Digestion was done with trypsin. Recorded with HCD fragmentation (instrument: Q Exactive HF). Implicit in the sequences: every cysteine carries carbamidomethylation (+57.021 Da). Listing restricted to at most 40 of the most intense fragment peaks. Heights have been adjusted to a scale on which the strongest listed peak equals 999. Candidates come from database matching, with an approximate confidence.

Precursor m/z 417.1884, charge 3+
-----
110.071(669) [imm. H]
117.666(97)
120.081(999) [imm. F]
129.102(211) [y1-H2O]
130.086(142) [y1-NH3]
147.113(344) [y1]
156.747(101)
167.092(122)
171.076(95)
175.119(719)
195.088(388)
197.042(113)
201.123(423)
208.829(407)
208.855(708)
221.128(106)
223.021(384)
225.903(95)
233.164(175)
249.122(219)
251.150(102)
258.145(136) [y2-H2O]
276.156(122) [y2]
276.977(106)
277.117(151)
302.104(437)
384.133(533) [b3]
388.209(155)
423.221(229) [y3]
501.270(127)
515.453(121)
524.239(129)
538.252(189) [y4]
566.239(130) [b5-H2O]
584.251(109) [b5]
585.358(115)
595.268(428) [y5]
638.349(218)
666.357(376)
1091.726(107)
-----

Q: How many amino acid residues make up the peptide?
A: Residues: 11.

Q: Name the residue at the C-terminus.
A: That is lysine (K).

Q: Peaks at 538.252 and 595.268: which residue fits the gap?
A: A gap of 57.016 fits glycine (G), residue mass 57.021.

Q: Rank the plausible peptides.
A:
1. DMHISAGDFEK (high, 99%)

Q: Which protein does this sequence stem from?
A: Phosphatidate phosphatase PAH2 (PAH2, Q9FMN2), residues 369 to 379 (other genes whose proteins hold it: 2).